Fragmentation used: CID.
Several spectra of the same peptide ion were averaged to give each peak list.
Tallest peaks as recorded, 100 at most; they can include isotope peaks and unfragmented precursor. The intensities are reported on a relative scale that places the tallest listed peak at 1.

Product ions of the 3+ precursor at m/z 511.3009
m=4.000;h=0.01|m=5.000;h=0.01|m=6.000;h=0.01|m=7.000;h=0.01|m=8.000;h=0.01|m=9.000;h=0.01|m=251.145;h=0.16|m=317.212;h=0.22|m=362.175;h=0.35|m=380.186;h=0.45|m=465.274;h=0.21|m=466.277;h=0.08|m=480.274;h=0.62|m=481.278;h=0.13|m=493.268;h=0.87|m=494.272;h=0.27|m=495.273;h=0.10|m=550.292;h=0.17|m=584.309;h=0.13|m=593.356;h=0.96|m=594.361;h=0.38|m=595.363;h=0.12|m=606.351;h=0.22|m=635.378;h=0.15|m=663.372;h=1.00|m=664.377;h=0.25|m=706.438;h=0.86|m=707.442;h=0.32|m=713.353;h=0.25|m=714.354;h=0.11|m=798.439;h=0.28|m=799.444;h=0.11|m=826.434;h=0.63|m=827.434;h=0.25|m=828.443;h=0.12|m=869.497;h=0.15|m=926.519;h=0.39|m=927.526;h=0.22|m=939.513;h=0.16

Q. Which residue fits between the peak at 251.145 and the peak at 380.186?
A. Spacing 129.041 -> glutamate (E), residue mass 129.043.

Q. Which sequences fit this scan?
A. HIEILGYLLYVAK - 99%

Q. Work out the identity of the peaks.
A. b6 (663.372) | y5 (593.356) | b4 (493.268) | y6 (706.438) | b7 (826.434) | y4 (480.274) | b3 (380.186) | y8 (926.519) | y5 iso1 (594.361) | b3-H2O (362.175) | y6 iso1 (707.442) | a7 (798.439) | b4 iso1 (494.272) | b6 iso1 (664.377) | b7 iso1 (827.434) | y3 (317.212) | b5 (606.351) | y8 iso1 (927.526) | a4 (465.274) | b8 (939.513) | b2 (251.145) | y7 (869.497) | a6 (635.378) | y4 iso1 (481.278) | y5 iso2 (595.363) | b7 iso2 (828.443) | a7 iso1 (799.444) | b4 iso2 (495.273) | a4 iso1 (466.277)

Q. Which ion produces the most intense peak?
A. The peak at m/z 663.372 belongs to b6, i.e. the first 6 residues (HIEILG), charge 1+.